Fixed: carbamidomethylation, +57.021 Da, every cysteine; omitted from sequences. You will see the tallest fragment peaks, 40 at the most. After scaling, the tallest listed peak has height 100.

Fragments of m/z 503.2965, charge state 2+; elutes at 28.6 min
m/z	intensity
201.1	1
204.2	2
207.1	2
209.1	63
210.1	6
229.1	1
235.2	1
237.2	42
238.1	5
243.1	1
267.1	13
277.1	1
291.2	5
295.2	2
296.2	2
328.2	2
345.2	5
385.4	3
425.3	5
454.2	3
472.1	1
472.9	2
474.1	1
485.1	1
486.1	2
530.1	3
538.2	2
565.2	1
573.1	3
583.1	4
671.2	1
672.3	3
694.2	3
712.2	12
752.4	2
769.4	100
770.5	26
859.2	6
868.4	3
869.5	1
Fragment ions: 345.2 -> y3+ +IGR, 573.1 -> y5+ +VE, 672.3 -> y6+ +V, 769.4 -> y7+ +P, 385.4 -> y7++, 868.4 -> y8+ +V, 237.2 -> b2+ +HV, 267.1 -> b5++ +PVV, 752.4 -> y7-NH3+, 209.1 -> a2+, 770.5 -> y7+ 13C, 869.5 -> y8+ 13C
What it could be:
1) HVPVVEIGR, 99%
Molecular formula: C45H76N14O12
Intensity explained: 77%
Species: Bacillus subtilis
Measured neutral mass: 1004.578 Da
Order taken from the database: I7-R9

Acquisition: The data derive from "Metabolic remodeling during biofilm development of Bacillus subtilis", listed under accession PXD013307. The specimen is from Bacillus subtilis subsp. subtilis NCIB 3610 = ATCC 6051 = DSM 10. Digestion was done with trypsin. The method of fragmentation was HCD. Low-resolution MS/MS; allow 0.5 m/z on fragment masses.